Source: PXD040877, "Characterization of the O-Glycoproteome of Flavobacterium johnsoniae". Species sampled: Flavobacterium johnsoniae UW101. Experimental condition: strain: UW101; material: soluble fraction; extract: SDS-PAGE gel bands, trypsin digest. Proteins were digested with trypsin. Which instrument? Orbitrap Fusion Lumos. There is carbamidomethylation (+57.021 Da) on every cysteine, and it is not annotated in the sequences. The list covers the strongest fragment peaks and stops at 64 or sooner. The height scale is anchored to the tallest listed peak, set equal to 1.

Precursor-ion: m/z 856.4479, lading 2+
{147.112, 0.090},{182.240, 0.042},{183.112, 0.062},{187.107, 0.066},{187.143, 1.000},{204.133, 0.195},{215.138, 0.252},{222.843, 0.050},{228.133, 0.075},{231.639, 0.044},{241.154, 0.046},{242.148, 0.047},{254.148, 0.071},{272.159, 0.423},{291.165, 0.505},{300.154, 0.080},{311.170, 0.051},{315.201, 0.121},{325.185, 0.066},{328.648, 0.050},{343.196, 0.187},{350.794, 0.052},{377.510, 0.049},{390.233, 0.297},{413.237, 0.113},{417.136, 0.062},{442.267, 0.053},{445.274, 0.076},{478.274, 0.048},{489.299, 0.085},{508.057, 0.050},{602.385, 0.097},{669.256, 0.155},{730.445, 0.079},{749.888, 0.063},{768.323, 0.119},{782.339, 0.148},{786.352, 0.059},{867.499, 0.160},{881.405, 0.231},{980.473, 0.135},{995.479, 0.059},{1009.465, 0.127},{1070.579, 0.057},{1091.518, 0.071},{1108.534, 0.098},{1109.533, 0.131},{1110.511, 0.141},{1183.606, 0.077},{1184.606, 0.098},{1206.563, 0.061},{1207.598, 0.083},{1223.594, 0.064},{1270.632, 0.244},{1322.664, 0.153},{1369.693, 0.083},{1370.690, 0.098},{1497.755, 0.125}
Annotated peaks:
147.112	y1
187.107	y2-NH3
187.143	a2
204.133	y2
215.138	b2
228.133	internal GAV
242.148	internal QL
254.148	b3-H2O
272.159	b3
291.165	y3
315.201	a4
325.185	b4-H2O
343.196	b4
390.233	y4
442.267	b5
478.274	internal HQLV
489.299	y5
602.385	y6
730.445	y7
867.499	y8
1110.511	b11
1183.606	y11
1184.606	y11 isotope
1206.563	b12-NH3
1223.594	b12
1270.632	y12
1322.664	b13
1369.693	y13
1370.690	y13 isotope
1497.755	y15
Candidate: TIGAVSNSDHQLVVSGK [almost certain]
PTMs: none; Elemental formula: C72H122N22O26; Error: -5.1 ppm; Explained intensity: 68%; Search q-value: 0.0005; Source protein: Large ribosomal subunit protein uL2 (rplB, A5FMZ7); Residues: 191-207; Neutral mass: 1710.881 Da; Cleavage: one end was not made by the enzyme; Order taken from the database: T1-I2, N7-D9